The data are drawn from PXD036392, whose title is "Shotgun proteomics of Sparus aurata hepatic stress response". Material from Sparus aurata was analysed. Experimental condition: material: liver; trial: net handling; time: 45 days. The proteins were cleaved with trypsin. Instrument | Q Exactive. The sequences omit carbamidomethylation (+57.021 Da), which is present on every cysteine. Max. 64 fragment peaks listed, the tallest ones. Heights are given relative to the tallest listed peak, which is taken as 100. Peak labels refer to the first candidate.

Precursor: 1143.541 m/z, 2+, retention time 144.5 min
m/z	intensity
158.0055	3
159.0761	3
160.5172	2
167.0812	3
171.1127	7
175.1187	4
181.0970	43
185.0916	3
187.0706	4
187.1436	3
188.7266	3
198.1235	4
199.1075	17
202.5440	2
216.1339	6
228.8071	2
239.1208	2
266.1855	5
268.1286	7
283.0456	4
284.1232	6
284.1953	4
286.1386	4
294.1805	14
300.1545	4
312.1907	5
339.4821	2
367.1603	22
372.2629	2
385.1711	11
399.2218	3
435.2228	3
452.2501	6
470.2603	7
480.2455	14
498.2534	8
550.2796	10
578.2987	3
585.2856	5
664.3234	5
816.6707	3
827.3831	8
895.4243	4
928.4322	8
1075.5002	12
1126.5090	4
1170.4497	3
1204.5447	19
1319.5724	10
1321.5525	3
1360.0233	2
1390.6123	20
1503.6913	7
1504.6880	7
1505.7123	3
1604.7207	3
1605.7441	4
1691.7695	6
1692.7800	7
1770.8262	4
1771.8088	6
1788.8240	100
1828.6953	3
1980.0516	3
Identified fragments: 175.1187 [y1 +R]; 550.2796 [y4 +PFM]; 664.3234 [y5 +N]; 827.3831 [y6 +Y]; 928.4322 [y7 +T]; 1075.5002 [y8 +F]; 1204.5447 [y9 +E]; 1319.5724 [y10 +D]; 1390.6123 [y11 +A]; 1503.6913 [y12 +L]; 1691.7695 [y14 +ST]; 1788.8240 [y15 +P]; 187.0706 [b2 +GE]; 284.1232 [b3 +P]; 385.1711 [b4 +T]; 498.2534 [b5 +I]; 1770.8262 [y15-H2O]; 1771.8088 [y15-NH3]; 367.1603 [b4-H2O]; 480.2455 [b5-H2O]; 159.0761 [a2]; 470.2603 [a5]; 167.0812 [internal PS-H2O]; 171.1127 [internal PT-CO]; 181.0970 [internal PT-H2O]; 185.0916 [internal PS]; 199.1075 [internal PT]; 268.1286 [internal PST-H2O]; 286.1386 [internal PST]; 294.1805 [internal PTI-H2O]; 300.1545 [internal LAD]; 312.1907 [internal PTI]; 399.2218 [internal TIPS]; 585.2856 [internal PSTLAD]; 1504.6880 [y12 13C]; 1692.7800 [y14 13C]
Call: GEPTIPSTLADEFTYNPFMR (firm)
PTMs: none; Elemental formula: C103H152N24O33S; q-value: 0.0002; Source protein: Hydroxyacylglutathione hydrolase, mitochondrial (HAGH, A0A671YDA6); Protein positions: 189-208; Taxon: Sparus aurata; Neutral mass: 2285.067 Da; Residues whose order the peaks leave open: G1-E2, S7-T8, P17-M19